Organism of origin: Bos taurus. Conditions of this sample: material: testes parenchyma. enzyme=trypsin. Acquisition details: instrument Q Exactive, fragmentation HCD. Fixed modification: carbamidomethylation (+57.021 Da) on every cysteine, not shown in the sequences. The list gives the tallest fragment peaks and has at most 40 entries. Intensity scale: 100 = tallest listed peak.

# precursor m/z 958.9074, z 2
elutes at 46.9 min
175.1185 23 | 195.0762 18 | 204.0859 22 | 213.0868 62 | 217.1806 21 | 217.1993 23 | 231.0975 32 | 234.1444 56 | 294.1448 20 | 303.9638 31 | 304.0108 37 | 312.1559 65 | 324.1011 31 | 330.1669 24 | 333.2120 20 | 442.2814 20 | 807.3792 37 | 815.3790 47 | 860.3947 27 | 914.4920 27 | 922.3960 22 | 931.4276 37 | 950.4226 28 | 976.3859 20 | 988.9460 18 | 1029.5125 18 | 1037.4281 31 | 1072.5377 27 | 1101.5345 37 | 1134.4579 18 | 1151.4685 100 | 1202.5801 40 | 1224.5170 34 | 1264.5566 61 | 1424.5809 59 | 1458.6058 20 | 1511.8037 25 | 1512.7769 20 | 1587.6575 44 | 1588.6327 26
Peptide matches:
- ETVYCLNDDDETEVSK, 0.99
Modified residues: only the fixed ones
Theoretical neutral mass: 1915.7993 Da
Mass error: +0.5 ppm
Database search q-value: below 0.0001
Protein match: X-ray repair cross-complementing protein 5 (XRCC5, A0AAA9T9H6)
Residues: 292-307
Precursor neutral mass: 1915.800 Da
Fragment matches: y10 at 1151.4685, b3-H2O at 312.1559, b2-H2O at 213.0868, y11 at 1264.5566, y12 at 1424.5809, y2 at 234.1444, y13 at 1587.6575, y7 at 807.3792, b2 at 231.0975, y9 at 1037.4281, internal-YC at 324.1011, b3 at 330.1669, y8 at 922.3960, y3 at 333.2120, y10-NH3 at 1134.4579